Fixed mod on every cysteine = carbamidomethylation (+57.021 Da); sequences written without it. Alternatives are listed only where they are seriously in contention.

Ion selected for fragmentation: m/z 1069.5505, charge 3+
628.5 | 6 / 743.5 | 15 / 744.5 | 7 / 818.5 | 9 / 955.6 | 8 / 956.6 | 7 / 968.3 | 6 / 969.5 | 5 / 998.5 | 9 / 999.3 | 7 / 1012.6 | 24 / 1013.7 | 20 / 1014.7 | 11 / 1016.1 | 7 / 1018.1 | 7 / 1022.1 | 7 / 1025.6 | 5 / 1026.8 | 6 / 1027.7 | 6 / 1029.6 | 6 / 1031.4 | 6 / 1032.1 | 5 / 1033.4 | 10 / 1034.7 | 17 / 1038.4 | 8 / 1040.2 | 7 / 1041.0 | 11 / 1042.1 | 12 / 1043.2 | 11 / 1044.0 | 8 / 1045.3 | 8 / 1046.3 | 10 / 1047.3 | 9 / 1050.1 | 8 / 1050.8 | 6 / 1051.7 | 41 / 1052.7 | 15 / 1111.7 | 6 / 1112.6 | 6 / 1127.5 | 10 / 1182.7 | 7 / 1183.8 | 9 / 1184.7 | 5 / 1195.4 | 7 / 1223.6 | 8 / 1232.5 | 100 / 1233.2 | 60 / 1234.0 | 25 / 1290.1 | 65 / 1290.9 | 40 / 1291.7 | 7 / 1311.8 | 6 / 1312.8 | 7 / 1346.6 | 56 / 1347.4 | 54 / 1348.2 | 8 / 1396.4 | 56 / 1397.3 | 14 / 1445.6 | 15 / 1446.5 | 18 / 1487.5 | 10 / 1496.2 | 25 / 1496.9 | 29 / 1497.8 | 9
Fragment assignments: no ion series assigned
Leading candidate: no peptide assigned
Observed mass: 3205.630 Da

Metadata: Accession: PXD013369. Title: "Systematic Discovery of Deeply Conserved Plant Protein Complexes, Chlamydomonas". This sample is of Chlamydomonas reinhardtii origin. Proteins were cut into peptides with trypsin. MS2 resolution: low (0.5 m/z tolerance).